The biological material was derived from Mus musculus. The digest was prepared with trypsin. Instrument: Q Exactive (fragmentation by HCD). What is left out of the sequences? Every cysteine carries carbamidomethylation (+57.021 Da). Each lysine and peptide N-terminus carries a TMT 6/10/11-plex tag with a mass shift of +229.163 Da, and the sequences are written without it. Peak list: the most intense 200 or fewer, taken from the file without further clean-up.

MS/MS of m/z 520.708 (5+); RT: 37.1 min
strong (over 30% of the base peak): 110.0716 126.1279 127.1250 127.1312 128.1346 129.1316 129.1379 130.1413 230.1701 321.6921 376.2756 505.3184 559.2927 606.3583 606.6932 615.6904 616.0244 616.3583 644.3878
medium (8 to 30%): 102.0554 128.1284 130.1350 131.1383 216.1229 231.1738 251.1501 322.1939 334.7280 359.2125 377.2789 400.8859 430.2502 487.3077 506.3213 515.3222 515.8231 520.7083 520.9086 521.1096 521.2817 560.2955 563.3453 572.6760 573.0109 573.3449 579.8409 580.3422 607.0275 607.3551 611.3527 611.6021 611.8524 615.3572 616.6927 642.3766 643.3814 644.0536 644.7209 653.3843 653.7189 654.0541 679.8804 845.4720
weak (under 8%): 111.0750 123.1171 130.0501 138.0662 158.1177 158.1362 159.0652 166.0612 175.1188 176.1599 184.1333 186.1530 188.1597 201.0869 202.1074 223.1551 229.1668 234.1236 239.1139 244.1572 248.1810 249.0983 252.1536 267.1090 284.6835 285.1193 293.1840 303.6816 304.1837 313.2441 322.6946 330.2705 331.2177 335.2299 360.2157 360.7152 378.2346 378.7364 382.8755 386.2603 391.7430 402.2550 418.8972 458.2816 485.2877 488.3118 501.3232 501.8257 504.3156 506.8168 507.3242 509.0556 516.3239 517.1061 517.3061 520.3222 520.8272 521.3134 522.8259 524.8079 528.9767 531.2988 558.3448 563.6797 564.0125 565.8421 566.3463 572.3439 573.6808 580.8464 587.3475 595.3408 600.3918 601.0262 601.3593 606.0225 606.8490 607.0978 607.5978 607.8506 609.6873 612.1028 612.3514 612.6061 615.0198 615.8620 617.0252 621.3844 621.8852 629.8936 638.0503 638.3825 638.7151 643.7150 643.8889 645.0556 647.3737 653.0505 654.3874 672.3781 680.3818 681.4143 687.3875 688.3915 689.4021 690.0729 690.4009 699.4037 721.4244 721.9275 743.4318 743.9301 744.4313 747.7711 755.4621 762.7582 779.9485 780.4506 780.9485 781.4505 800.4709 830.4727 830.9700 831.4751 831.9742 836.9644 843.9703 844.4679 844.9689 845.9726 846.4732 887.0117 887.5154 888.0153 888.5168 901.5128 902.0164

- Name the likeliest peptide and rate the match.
  EAELKEAEKELHEK [secure]

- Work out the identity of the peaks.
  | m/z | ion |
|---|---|
| 102.06 | immonium E |
| 110.07 | immonium H |
| 111.08 | immonium H iso1 |
| 126.13 | tag reporter |
| 127.13 | tag reporter |
| 127.13 | tag reporter |
| 128.13 | tag reporter |
| 128.13 | tag reporter |
| 129.13 | tag reporter |
| 129.14 | tag reporter |
| 130.14 | tag reporter |
| 130.14 | tag reporter |
| 131.14 | tag reporter |
| 201.09 | AE internal |
| 223.16 | LH-CO internal |
| 230.17 | tag ion |
| 231.17 | tag ion iso1 |
| 239.11 | HE-CO internal |
| 244.16 | y2-H2O 2+ |
| 249.10 | HE-H2O internal |
| 251.15 | LH internal |
| 252.15 | LH internal iso1 |
| 267.11 | HE internal |
| 321.69 | y3 2+ |
| 322.19 | y3 2+ iso1 |
| 322.69 | y3 2+ iso2 |
| 331.22 | a1 |
| 359.21 | b1 |
| 360.22 | b1 iso1 |
| 376.28 | y1 |
| 377.28 | y1 iso1 |
| 378.23 | y4 2+ |
| 378.74 | y4 2+ iso1 |
| 402.26 | a2 |
| 430.25 | b2 |
| 487.31 | y2-H2O |
| 488.31 | y2-H2O iso1 |
| 505.32 | y2 |
| 506.32 | y2 iso1 |
| 507.32 | y2 iso2 |
| 515.32 | b5 2+ |
| 515.82 | b5 2+ iso1 |
| 516.32 | b5 2+ iso2 |
| 517.11 | parent-H2O 5+ |
| 517.31 | parent-NH3 5+ |
| 520.71 | parent 5+ |
| 520.91 | parent 5+ iso1 |
| 521.11 | parent 5+ iso2 |
| 521.31 | parent 5+ iso3 |
| 531.30 | a3 |
| 558.34 | KEA internal |
| 559.29 | b3 |
| 560.30 | b3 iso1 |
| 572.68 | b9 3+ |
| 573.01 | b9 3+ iso1 |
| 573.34 | b9 3+ iso2 |
| 573.68 | b9 3+ iso3 |
| 579.84 | b6 2+ |
| 580.34 | b6 2+ iso1 |
| 580.85 | b6 2+ iso2 |
| 600.39 | ELK internal |
| 606.36 | b7-H2O 2+ |
| 606.85 | b7-NH3 2+ |
| 615.36 | b7 2+ |
| 615.69 | b10 3+ |
| 615.86 | b7 2+ iso1 |
| 616.02 | b10 3+ iso1 |
| 616.36 | b10 3+ iso2 |
| 616.69 | b10 3+ iso3 |
| 621.38 | y6 2+ |
| 621.89 | y6 2+ iso1 |
| 642.38 | y3 |
| 643.38 | y3 iso1 |
| 653.38 | b11 3+ |
| 653.72 | b11 3+ iso1 |
| 654.05 | b11 3+ iso2 |
| 654.39 | b11 3+ iso3 |
| 672.38 | b4 |
| 679.88 | b8 2+ |
| 680.38 | b8 2+ iso1 |
| 687.39 | KEAE internal |
| 688.39 | KEAE internal iso1 |
| 721.42 | y8 2+ |
| 721.93 | y8 2+ iso1 |
| 747.77 | y13 3+ |
| 755.46 | y4 |

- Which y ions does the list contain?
  y1, y2, y3, y4, y6, y8 and y13.

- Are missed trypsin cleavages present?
  Yes; the enzyme missed 2, after K5 and K9.

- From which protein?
  Septin-6 (Septin6, Q9R1T4), residues 354 to 367; the same sequence is also encoded elsewhere (other genes: 1).

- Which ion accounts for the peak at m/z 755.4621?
  At m/z 755.4621: y4, corresponding to the last 4 residues (LHEK), charge 1+.